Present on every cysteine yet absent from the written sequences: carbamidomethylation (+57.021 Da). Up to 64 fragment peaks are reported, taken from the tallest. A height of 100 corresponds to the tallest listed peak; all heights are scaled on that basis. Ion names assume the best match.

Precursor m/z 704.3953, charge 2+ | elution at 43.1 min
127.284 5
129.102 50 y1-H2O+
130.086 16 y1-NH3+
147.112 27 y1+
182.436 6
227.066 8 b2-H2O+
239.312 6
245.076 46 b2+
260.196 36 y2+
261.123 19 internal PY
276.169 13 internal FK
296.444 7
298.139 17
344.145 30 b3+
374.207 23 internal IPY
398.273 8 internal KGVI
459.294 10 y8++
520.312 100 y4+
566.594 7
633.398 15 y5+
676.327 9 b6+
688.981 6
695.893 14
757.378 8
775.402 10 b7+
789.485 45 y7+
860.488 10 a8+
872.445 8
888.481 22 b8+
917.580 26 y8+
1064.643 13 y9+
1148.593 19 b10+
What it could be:
* EDVFKGVIPYLK - very strong, 99%
Calculated mass: 1406.7810 Da
Precursor mass error: -3.5 ppm
Matched intensity: 87%
Cleavages seen: 9 of 11
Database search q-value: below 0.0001
Source protein: Tetratricopeptide TPR_2 repeat protein (Fjoh_2585, A5FGQ1)
Organism: Flavobacterium johnsoniae
Residues whose order the peaks leave open: E1-D2, P9-Y10

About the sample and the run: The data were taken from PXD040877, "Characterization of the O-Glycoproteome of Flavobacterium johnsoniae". The sample is from Flavobacterium johnsoniae UW101. Sample details: strain: UW101; extract: SDS-PAGE gel bands, trypsin digest. Digested with trypsin. For these measurements the instrument was Orbitrap Fusion Lumos.